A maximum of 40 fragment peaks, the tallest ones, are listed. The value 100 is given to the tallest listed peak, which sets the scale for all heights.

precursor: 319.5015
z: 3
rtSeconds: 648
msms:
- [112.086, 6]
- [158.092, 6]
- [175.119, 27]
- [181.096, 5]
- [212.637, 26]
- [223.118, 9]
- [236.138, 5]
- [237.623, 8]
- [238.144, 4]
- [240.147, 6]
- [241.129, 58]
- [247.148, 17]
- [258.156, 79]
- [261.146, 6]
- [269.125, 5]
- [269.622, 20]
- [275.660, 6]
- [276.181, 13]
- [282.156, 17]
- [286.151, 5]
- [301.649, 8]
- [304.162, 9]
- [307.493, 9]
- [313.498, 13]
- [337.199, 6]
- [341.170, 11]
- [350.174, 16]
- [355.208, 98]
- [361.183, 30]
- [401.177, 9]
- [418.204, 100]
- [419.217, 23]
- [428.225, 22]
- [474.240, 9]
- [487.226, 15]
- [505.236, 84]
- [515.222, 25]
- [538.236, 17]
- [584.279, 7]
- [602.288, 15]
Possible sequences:
  TRPPSGGER - secure, 99%
PTMs: none; Chemical formula: C38H65N15O14; Precursor mass error: -0.9 ppm; From protein: Inhibin alpha chain (INHA, P05111); Residues: 221-229; Neutral mass: 955.483 Da; Order not shown by the fragments: none
Fragment ions: 175.119 y1, 304.162 y2, 361.183 y3, 181.096 y3^2, 418.204 y4, 505.236 y5, 602.288 y6, 301.649 y6^2, 350.174 y7^2, 428.225 y8^2, 258.156 b2, 355.208 b3, 158.092 y1-NH3, 286.151 y2-H2O, 401.177 y4-NH3, 487.226 y5-H2O, 584.279 y6-H2O, 341.170 y7-H2O^2, 419.217 y8-H2O^2, 240.147 b2-H2O, 241.129 b2-NH3, 337.199 b3-H2O, 261.146 b5-H2O^2, 313.498 parent-H2O^3, 112.086 immonium R-NH3

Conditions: Taxonomy: Homo sapiens. The protein sample was treated with trypsin for digestion. Fragmentation type: HCD.